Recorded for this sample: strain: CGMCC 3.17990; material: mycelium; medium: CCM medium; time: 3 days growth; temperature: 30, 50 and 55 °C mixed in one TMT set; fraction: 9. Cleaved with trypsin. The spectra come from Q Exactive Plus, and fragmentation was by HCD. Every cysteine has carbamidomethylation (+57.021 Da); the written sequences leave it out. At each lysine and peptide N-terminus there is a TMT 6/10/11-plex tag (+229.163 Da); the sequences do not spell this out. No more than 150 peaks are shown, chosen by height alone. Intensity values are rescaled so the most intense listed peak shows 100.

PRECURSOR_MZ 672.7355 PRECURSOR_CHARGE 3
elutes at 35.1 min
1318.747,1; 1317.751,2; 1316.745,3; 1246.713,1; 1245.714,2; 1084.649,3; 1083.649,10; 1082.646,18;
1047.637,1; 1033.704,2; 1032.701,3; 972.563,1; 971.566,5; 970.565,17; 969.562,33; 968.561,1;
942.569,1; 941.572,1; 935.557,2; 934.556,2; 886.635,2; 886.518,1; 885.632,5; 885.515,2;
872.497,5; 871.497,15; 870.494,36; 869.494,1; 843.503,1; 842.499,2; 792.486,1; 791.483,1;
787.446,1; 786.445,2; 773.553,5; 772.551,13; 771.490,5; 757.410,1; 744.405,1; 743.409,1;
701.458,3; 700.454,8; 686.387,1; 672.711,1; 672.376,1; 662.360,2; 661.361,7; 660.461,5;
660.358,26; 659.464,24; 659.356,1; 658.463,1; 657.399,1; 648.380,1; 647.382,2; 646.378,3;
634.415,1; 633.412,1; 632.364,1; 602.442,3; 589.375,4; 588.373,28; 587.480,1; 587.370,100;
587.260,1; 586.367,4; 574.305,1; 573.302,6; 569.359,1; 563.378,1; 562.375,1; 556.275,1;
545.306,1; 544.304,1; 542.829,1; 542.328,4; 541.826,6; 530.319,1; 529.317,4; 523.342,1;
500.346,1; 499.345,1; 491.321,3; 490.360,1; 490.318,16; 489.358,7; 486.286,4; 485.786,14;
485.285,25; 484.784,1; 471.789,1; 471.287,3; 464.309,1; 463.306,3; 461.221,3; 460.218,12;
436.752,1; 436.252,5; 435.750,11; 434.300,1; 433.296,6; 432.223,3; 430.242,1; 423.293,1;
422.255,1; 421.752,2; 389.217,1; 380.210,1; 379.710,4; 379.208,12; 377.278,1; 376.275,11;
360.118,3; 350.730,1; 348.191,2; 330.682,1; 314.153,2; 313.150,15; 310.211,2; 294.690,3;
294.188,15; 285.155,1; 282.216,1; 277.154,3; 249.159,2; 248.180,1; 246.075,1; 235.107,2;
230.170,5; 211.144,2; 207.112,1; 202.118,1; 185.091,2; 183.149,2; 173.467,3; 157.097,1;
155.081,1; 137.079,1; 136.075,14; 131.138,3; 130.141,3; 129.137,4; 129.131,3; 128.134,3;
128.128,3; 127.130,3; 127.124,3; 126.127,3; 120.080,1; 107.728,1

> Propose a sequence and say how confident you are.
EGLMPLVLYALPGGK - confident

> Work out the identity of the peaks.
  126.127 tag reporter
  127.124 tag reporter
  127.130 tag reporter
  128.128 tag reporter
  128.134 tag reporter
  129.131 tag reporter
  129.137 tag reporter
  130.141 tag reporter
  131.138 tag reporter
  136.075 imm Y
  137.079 imm Y M+1
  155.081 internal PG
  183.149 internal PL-CO
  207.112 internal YA-CO
  211.144 internal PL
  230.170 cleaved tag
  235.107 internal YA
  249.159 internal LY-CO
  277.154 internal LY
  294.188 y4++
  294.690 y4++ M+1
  310.211 internal PLV
  348.191 internal LYA
  350.730 y5++
  376.275 y1
  377.278 y1 M+1
  423.293 internal PLVL
  433.296 y2
  434.300 y2 M+1
  490.318 y3
  491.321 y3 M+1
  529.317 b3
  530.319 b3 M+1
  569.359 y4-H2O
  587.370 y4
  588.373 y4 M+1
  589.375 y4 M+2
  632.364 a4
  657.399 internal PLVLYA
  660.358 b4
  661.361 b4 M+1
  662.360 b4 M+2
  700.454 y5
  701.458 y5 M+1
  757.410 b5
  771.490 y6
  842.499 a6
  843.503 a6 M+1
  870.494 b6
  871.497 b6 M+1
  872.497 b6 M+2
  934.556 y7
  935.557 y7 M+1
  941.572 a7
  942.569 a7 M+1
  969.562 b7
  970.565 b7 M+1
  971.566 b7 M+2
  972.563 b7 M+3
  1047.637 y8
  1082.646 b8
  1083.649 b8 M+1
  1084.649 b8 M+2
  1245.714 b9
  1246.713 b9 M+1
  1316.745 b10
  1317.751 b10 M+1
  1318.747 b10 M+2

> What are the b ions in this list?
b3, b4, b5, b6, b7, b8, b9 and b10.

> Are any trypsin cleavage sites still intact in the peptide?
It has none.

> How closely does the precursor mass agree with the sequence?
Expected m/z 672.7371; deviation -2.4 ppm.